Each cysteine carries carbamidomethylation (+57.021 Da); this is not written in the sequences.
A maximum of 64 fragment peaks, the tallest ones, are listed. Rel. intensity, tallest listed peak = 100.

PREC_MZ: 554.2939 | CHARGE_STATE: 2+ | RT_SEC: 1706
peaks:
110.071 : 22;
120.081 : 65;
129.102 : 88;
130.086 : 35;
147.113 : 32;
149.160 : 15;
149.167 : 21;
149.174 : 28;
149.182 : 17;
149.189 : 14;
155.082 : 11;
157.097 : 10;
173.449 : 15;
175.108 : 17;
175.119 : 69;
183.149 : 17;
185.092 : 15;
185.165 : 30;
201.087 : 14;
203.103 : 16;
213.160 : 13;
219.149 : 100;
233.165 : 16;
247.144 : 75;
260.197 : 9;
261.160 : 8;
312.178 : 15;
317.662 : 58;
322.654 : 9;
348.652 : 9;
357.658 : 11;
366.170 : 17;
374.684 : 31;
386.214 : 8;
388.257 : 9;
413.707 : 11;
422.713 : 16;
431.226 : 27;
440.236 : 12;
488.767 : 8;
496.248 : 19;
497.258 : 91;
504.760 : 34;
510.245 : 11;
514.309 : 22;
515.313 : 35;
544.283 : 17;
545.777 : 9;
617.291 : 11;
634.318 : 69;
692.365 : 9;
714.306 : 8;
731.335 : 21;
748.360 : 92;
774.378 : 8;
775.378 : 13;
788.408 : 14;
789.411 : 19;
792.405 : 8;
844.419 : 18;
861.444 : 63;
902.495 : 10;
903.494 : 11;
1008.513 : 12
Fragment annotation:
175.119 → y1 +R
312.178 → y2 +H
440.236 → y3 +Q
497.258 → y4 +G
634.318 → y5 +H
317.662 → y5^2+
748.360 → y6 +N
374.684 → y6^2+
861.444 → y7 +L
431.226 → y7^2+
1008.513 → y8 +F
504.760 → y8^2+
247.144 → b2 +VF
617.291 → y5-NH3
731.335 → y6-NH3
366.170 → y6-NH3^2+
844.419 → y7-NH3
422.713 → y7-NH3^2+
496.248 → y8-NH3^2+
219.149 → a2
545.777 → precursor-NH3^2+
233.165 → int(FL-CO)
261.160 → int(FL)
110.071 → imm(H)
120.081 → imm(F)
First choice: VFLNHGQHR
Assignment confidence: 0.99
Competing matches: none close
Mods: none; Chemical formula: C49H74N18O12; Protein match: 2-hydroxyglutaryl-CoA dehydratase D-component (hgdB, D5RC19); Taxon: Fusobacterium nucleatum; Measured neutral mass: 1106.573 Da; Cleavage: one end was not made by the enzyme; Stretches of unproven order: none

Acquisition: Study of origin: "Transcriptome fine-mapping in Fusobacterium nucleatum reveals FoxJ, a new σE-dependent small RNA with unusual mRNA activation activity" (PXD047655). Sample: Fusobacterium nucleatum subsp. nucleatum ATCC 23726. Conditions of this sample: strain: ATCC 23726; material: cells; genome: NZ_CP028109.1. enzyme=trypsin. Setup: Orbitrap Fusion, HCD.